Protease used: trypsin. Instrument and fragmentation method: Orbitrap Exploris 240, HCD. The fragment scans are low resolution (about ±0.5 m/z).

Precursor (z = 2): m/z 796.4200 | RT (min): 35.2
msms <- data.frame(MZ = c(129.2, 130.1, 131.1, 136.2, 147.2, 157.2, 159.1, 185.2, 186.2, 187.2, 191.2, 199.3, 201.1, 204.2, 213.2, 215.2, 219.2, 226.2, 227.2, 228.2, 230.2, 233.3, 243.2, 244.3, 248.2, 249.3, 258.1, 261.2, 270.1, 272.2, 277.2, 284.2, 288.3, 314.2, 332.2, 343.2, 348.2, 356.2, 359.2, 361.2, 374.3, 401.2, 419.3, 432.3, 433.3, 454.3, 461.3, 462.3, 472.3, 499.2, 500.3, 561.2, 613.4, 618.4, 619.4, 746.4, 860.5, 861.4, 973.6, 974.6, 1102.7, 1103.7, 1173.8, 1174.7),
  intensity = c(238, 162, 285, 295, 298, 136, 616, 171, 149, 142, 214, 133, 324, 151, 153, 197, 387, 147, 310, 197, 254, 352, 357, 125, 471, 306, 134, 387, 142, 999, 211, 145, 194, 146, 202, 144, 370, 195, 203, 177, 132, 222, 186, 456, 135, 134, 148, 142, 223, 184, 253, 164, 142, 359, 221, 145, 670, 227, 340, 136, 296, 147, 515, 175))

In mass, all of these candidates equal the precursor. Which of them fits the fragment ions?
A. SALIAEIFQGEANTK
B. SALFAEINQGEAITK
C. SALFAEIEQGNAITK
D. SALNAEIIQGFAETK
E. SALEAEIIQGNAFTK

The answer is B.

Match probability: 99%
Assignments:
| m/z | ion |
|---|---|
| 147.2 | y1 |
| 248.2 | y2 |
| 361.2 | y3 |
| 432.3 | y4 |
| 618.4 | y6 |
| 746.4 | y7 |
| 860.5 | y8 |
| 973.6 | y9 |
| 1102.7 | y10 |
| 1173.8 | y11 |
| 159.1 | b2 |
| 272.2 | b3 |
| 419.3 | b4 |
| 619.4 | b6 |
| 129.2 | y1-H2O |
| 230.2 | y2-H2O |
| 401.2 | b4-H2O |
| 472.3 | b5-H2O |
| 131.1 | a2 |
| 433.3 | y4 isotope |
| 861.4 | y8 isotope |
| 1103.7 | y10 isotope |
| 1174.7 | y11 isotope |